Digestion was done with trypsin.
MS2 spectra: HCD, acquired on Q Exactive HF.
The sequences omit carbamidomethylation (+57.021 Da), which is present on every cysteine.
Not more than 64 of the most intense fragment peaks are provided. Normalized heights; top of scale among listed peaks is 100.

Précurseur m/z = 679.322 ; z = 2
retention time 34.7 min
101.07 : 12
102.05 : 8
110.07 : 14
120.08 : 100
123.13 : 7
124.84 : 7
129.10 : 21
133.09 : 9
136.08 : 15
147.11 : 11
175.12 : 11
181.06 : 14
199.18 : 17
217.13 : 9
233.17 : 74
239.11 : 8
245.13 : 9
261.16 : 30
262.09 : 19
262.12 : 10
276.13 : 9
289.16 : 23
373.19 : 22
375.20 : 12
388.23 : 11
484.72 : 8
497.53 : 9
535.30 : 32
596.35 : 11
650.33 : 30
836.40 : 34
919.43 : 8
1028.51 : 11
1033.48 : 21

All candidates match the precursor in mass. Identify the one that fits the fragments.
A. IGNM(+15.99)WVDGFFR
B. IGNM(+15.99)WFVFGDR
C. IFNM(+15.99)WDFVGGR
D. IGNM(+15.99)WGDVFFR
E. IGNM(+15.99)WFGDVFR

C, which is IFNM(+15.99)WDFVGGR. A count of matched b and y ions gives 1 for A, 1 for B, 8 for C, 1 for D and 1 for E.

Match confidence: confident
Peak assignments:
m/z 175.12: y1
m/z 289.16: y3
m/z 388.23: y4
m/z 535.30: y5
m/z 650.33: y6
m/z 836.40: y7
m/z 261.16: b2
m/z 375.20: b3
m/z 233.17: a2
m/z 262.09: internal NM(+15.99)
m/z 262.12: internal FN
m/z 120.08: imm(F)